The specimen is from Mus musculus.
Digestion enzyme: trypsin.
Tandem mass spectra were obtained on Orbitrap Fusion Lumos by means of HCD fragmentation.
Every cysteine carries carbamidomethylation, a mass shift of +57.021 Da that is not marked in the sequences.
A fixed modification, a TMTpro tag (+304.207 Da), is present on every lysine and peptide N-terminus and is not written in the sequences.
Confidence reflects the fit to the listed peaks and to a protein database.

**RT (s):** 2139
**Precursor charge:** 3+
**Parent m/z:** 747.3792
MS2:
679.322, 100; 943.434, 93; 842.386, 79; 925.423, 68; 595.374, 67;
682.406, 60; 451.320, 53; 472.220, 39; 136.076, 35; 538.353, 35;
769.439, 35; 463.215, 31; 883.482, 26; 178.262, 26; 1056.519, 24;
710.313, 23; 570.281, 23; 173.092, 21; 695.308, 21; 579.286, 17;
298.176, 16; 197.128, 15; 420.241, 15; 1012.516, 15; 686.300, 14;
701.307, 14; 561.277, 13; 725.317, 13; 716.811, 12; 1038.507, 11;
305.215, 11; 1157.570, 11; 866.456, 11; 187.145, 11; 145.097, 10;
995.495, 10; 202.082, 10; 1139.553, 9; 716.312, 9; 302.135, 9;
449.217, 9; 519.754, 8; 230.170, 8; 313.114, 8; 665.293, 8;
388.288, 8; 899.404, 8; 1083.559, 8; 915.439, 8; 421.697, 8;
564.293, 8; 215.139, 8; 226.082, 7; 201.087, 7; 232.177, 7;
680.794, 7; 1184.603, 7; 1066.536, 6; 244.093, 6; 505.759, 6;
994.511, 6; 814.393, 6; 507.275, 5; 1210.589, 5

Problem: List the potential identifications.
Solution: DSGDYTITAENSSGSK
Posterior probability: 99%

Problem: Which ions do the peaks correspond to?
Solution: Imm-Y 136.08, int(TA-28) 145.10, int(TA) 173.09, int(TI-28) 187.15, int(TI-18) 197.13, int(AE) 201.09, int(NS) 202.08, int(TI) 215.14, int(EN-18) 226.08, int(EN) 244.09, int(TAE) 302.14, intact tag 305.22, b1 420.24, y1 451.32, b2 507.28, y2 538.35, b3 564.29, y3 595.37, b4 679.32, y4 682.41, y5 769.44, a5 814.39, b5 842.39, y6-17 866.46, y6 883.48, a6 915.44, b6-18 925.42, b6 943.43, y7-18 994.51, y7-17 995.50, y7 1012.52, b7-18 1038.51, b7 1056.52, y8-17 1066.54, y8 1083.56, b8-18 1139.55, b8 1157.57, y9 1184.60, b9-18 1210.59